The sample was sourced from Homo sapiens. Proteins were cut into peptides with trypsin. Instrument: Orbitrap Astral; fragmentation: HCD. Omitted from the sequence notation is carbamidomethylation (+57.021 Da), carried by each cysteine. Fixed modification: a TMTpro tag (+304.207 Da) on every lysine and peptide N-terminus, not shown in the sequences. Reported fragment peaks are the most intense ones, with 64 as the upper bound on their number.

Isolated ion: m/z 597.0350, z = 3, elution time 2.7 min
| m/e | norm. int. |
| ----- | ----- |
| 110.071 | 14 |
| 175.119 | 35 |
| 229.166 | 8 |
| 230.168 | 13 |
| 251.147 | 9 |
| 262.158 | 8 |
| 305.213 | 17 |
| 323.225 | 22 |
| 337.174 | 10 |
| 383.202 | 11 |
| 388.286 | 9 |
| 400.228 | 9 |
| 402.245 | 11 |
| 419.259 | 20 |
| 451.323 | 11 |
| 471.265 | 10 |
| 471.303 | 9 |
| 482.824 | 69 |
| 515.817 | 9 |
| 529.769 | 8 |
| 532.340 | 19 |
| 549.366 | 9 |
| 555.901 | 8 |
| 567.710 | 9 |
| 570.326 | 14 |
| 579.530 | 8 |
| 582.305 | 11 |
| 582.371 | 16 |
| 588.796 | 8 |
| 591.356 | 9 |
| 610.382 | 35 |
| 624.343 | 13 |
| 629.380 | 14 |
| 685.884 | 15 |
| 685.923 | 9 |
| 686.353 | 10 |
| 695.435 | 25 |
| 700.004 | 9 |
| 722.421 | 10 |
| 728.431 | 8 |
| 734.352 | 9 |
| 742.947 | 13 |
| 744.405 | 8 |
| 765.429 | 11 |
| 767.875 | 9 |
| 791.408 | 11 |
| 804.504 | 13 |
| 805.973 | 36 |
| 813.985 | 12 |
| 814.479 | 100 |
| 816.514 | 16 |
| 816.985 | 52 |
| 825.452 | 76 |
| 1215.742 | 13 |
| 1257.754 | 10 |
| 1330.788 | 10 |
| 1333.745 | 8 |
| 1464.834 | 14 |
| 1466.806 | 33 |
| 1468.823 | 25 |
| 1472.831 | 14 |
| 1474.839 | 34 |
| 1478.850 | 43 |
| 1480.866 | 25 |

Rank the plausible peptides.
NLKPSAVAPQR 99%

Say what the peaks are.
m/z 175.119: y1
m/z 400.228: y3
m/z 471.265: y4
m/z 570.326: y5
m/z 825.452: y8
m/z 1257.754: y9
m/z 629.380: y9++
m/z 685.923: y10++
m/z 419.259: b1
m/z 532.340: b2
m/z 482.824: b3++
m/z 610.382: b6++
m/z 695.435: b8++
m/z 383.202: y3-NH3
m/z 624.343: y6-NH3
m/z 591.356: parent-NH3+++
m/z 305.213: tag ion

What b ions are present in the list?
b1, b2, b3, b6 and b8.

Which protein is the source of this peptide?
Exportin-6 (XPO6, Q96QU8), residues 764 to 774.